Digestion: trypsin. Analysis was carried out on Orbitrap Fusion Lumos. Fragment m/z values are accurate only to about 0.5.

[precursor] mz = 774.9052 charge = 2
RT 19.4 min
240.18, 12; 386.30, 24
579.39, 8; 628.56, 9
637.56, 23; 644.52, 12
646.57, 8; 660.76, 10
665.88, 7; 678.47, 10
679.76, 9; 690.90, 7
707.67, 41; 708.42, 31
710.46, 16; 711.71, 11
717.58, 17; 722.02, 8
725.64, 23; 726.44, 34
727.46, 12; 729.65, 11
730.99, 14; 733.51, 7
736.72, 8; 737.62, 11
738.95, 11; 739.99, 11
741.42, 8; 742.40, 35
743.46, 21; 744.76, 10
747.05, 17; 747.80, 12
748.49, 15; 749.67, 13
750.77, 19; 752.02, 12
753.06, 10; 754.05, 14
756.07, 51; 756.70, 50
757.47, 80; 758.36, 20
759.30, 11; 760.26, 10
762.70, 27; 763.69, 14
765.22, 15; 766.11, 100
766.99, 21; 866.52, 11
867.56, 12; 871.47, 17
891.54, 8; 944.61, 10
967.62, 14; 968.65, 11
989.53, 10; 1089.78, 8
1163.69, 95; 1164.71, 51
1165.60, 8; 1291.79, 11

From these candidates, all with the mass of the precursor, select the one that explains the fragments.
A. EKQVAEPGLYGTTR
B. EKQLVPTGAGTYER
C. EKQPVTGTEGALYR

C, namely EKQPVTGTEGALYR.

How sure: confident
Ion assignments: b2-H2O = 240.18, b3 = 386.30, y5 = 579.39, y12++ = 646.57, y13++ = 710.46, p-H2O++ = 766.11, y8 = 866.52, y9 = 967.62, y11 = 1163.69, y11 isotope = 1164.71, y12 = 1291.79